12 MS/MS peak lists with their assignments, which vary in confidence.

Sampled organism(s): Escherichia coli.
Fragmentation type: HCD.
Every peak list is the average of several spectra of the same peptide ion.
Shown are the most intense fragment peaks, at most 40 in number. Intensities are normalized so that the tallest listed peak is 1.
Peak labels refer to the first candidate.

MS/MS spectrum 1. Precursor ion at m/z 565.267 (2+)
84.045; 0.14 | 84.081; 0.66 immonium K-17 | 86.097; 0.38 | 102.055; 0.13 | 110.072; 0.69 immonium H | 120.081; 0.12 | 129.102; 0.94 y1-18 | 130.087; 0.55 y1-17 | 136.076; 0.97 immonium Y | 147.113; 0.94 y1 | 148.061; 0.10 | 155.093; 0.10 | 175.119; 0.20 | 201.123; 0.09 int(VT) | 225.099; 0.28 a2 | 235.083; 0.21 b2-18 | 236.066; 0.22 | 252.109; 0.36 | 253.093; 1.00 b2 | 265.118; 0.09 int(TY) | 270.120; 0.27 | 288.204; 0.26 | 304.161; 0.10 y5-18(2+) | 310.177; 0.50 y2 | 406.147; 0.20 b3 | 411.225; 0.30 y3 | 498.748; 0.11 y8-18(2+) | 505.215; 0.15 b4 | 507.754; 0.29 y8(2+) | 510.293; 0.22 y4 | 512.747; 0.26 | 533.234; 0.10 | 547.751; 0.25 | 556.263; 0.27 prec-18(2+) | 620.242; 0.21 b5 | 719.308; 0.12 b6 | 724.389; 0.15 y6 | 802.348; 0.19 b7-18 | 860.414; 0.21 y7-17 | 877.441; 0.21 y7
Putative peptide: DHH[Oxidation]VDVTYK (confidence 99%)
PTMs: oxidation on H3; From protein: Alcohol dehydrogenase, propanol-preferring (adhP, P39451); Species: Escherichia coli

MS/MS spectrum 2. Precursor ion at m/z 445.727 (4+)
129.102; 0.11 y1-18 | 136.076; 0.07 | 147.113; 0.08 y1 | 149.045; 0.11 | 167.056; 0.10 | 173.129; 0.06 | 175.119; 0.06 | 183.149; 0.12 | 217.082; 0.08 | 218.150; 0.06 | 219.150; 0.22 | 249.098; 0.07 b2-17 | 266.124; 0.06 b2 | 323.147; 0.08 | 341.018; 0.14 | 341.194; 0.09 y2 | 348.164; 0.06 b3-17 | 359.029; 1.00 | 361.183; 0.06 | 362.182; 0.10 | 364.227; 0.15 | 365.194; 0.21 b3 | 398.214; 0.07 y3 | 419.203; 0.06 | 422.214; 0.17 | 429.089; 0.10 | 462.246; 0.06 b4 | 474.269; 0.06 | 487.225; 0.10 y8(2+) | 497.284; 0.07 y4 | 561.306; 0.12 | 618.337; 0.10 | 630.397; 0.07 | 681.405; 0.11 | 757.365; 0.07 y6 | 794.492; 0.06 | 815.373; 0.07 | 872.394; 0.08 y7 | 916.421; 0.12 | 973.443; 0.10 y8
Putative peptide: QHVPVFVTDEMVGH[Carbamidomethyl]K (confidence 95%)
PTMs: carbamidomethylation on H14; From protein: Small ribosomal subunit protein uS19 (rpsS, P0A7U3); Species: Escherichia coli

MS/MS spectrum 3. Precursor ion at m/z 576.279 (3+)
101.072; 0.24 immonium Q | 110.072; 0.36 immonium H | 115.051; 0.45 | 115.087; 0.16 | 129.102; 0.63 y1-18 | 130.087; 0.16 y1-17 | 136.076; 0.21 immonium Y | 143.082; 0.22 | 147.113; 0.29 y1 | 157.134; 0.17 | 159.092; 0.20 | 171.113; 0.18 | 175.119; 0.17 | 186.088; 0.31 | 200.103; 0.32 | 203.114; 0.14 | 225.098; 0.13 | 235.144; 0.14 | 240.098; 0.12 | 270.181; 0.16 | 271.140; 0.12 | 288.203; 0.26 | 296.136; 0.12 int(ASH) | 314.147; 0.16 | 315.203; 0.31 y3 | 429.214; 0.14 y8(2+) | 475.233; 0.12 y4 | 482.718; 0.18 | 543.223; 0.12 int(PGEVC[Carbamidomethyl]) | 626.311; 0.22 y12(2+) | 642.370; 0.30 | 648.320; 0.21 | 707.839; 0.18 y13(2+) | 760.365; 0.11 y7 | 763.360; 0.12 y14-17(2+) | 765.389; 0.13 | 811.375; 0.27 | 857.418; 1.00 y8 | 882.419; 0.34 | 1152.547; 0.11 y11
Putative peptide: [Acetyl]-AAQYVASHPGEVC[Carbamidomethyl]PAK (confidence 99%)
PTMs: acetylation on the N-terminus and carbamidomethylation on C13; From protein: Alkyl hydroperoxide reductase C (ahpC, P0AE08); Species: Escherichia coli

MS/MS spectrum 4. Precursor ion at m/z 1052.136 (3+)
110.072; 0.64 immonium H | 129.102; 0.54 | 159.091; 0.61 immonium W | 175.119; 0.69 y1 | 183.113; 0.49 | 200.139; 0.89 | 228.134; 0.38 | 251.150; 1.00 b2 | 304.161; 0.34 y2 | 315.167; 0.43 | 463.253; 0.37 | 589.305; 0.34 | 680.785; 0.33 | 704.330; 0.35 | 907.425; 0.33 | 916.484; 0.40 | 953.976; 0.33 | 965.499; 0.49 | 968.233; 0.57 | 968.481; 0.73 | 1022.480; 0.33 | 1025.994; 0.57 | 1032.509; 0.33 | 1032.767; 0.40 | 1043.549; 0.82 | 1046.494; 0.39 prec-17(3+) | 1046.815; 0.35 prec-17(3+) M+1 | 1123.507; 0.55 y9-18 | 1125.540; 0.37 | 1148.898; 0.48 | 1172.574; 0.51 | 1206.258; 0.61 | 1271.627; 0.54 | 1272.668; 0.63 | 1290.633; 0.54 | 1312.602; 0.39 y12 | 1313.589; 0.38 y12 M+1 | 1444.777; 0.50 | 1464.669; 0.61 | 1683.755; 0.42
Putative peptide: LHFTEYDNHSDIPSWGGGYGNIFQDER (confidence 60%)

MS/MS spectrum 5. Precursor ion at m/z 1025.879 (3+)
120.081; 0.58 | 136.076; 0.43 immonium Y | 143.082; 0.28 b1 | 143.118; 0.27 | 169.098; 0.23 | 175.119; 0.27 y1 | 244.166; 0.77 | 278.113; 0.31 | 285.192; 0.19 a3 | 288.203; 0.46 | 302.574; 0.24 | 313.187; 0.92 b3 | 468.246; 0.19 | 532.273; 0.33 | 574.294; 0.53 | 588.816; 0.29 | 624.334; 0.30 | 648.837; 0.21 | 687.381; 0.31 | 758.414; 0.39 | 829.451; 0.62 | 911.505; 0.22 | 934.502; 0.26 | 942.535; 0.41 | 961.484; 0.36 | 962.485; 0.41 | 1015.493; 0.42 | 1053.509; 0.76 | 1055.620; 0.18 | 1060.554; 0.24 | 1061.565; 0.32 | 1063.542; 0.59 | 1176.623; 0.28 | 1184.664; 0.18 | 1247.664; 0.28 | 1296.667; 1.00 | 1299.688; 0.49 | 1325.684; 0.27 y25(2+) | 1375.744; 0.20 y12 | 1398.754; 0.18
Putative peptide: [Carbamyl]-VAVIGGGNTAVEEALYLSNIASEVHLIHR (confidence 60%)

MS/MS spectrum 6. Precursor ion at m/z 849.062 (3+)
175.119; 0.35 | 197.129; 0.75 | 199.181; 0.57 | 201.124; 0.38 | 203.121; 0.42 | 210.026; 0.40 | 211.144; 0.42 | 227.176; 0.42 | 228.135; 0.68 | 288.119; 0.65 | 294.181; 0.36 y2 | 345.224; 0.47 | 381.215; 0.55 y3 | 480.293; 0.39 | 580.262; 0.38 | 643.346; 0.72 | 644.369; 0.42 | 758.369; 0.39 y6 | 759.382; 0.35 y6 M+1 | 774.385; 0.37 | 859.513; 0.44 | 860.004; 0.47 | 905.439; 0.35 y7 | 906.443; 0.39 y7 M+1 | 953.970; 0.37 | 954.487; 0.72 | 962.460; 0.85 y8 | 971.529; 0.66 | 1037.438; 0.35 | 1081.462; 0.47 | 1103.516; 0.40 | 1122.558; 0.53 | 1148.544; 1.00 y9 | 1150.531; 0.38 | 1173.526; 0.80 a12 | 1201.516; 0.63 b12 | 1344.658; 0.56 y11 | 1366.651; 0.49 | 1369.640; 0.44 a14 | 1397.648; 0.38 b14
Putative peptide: TGEMGYPSALTAPVWGFYDVSFK and a sodium ion in place of a proton (+21.982 Da), position not fixed by the fragments (confidence 90%)
From protein: 2-methylcitrate dehydratase (prpD, P77243); Species: Escherichia coli

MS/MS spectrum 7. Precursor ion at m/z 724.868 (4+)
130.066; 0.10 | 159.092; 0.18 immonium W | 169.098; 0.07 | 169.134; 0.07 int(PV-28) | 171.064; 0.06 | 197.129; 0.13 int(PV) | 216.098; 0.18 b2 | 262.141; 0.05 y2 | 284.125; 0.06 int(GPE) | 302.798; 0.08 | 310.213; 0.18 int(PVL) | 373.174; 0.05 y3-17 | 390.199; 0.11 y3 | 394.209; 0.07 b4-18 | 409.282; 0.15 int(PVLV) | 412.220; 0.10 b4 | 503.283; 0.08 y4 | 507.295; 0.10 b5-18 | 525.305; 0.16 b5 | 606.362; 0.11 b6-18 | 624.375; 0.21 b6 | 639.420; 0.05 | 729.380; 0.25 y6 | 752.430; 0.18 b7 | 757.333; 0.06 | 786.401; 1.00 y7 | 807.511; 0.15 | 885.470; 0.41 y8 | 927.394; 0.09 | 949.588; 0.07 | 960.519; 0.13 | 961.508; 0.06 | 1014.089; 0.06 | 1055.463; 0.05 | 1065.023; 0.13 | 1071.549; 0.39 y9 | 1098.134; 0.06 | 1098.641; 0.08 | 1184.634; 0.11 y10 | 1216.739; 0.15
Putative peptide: SQPVLVQPGQTGAM[Oxidation]NSTLWVGPEIQDK (confidence 98%)
PTMs: oxidation on M14; From protein: Membrane protein insertase YidC (yidC, P25714); Species: Escherichia coli

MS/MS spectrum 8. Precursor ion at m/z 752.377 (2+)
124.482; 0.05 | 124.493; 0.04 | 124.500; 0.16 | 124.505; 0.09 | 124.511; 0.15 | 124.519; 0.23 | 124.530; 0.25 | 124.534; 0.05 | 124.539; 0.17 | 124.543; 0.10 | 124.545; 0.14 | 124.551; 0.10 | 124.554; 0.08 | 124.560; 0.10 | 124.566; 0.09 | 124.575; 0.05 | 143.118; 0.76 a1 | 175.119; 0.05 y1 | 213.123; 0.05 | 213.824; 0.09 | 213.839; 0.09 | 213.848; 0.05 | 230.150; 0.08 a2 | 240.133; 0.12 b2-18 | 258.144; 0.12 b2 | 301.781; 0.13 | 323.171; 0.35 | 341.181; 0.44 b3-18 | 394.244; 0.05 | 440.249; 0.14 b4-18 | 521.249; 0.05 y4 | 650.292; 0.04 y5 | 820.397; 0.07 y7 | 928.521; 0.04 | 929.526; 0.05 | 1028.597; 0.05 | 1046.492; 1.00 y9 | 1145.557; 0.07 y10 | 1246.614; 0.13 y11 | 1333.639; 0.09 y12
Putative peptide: [Carbamidomethyl]-ISTVPEAVEMQSR (confidence 99%)
PTMs: carbamidomethylation on the N-terminus; From protein: 2-oxoglutarate dehydrogenase E1 component (sucA, P0AFG3); Species: Escherichia coli

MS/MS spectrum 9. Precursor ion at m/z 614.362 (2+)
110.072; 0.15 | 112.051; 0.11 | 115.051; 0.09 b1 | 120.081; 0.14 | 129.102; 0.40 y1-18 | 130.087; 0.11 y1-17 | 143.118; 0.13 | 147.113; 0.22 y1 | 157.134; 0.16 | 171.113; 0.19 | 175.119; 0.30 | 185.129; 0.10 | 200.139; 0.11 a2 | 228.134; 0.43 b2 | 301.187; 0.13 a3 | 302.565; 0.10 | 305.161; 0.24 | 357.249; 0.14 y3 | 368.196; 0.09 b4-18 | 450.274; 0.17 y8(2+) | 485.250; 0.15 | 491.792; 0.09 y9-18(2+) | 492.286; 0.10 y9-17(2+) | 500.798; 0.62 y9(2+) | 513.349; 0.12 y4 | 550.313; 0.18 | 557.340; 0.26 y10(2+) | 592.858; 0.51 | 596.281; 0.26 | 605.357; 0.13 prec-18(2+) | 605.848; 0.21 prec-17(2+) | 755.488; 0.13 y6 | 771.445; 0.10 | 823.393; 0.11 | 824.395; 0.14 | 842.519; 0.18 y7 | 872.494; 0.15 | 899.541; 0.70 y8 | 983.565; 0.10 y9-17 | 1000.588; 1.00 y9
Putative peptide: [Carbamyl]-AITGSNKRPLK (confidence 99%)
PTMs: carbamylation on the N-terminus; From protein: DNA-directed RNA polymerase subunit beta' (rpoC, P0A8T7); Species: Escherichia coli

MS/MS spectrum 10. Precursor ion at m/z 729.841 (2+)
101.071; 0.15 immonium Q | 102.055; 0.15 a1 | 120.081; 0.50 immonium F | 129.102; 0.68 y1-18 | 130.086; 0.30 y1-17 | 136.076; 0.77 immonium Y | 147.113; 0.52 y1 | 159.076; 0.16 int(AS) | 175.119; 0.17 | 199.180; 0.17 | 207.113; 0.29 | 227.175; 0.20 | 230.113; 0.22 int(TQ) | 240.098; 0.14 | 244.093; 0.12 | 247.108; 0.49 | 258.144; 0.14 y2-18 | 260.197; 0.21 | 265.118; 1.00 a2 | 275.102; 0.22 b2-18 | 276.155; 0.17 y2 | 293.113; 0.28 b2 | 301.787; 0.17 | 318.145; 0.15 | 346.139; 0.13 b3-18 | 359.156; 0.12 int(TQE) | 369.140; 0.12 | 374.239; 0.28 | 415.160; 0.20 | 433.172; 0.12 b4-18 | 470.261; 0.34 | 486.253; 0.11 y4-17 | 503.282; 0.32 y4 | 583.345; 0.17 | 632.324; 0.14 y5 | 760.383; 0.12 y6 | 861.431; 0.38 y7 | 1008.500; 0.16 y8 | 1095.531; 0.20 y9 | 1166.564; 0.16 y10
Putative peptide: EYASFTQEQVD[Methyl]K (confidence 99%)
PTMs: methylation on D11; From protein: Bifunctional aldehyde-alcohol dehydrogenase AdhE (adhE, P0A9Q7); Species: Escherichia coli

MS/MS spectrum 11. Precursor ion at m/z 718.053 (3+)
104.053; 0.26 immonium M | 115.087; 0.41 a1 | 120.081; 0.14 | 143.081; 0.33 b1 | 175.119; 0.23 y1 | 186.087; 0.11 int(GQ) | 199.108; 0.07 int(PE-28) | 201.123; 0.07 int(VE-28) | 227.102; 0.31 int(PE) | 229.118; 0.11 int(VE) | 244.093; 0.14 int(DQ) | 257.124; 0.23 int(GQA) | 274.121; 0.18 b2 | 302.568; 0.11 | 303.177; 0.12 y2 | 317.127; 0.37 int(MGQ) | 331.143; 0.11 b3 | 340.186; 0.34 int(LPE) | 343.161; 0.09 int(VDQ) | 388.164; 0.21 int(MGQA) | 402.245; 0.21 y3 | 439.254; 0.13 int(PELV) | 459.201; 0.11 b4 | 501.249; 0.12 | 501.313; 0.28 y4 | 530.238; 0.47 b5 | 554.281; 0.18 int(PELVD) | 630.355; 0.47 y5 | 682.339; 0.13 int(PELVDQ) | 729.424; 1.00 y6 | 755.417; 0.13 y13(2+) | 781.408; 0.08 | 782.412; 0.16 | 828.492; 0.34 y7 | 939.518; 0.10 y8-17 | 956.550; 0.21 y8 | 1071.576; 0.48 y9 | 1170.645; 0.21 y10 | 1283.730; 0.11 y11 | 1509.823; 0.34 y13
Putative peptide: [Carbamyl]-VMGQALPELVDQVVEVVQR (confidence 99%)
PTMs: carbamylation on the N-terminus; From protein: UPF0250 protein YbeD (ybeD, P0A8J4); Species: Escherichia coli

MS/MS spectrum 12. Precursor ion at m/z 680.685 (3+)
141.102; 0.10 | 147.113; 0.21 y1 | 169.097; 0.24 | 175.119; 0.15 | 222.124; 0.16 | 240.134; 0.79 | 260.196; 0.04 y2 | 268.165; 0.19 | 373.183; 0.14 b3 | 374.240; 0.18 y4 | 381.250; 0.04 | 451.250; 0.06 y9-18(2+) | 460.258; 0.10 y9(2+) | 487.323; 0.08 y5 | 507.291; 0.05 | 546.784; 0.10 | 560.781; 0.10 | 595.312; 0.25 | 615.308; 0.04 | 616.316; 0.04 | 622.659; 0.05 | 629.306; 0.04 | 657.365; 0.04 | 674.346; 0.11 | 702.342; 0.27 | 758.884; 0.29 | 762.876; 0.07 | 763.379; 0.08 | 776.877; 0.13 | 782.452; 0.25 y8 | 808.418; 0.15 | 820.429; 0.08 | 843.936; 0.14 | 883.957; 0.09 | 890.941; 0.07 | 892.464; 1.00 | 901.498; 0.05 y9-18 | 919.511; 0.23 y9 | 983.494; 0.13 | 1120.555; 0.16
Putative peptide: RTDK[Carboxymethyl]VYYHHTGHIGGIK (confidence 90%)
PTMs: carboxymethylation on K4; From protein: Large ribosomal subunit protein uL13 (rplM, P0AA10); Species: Escherichia coli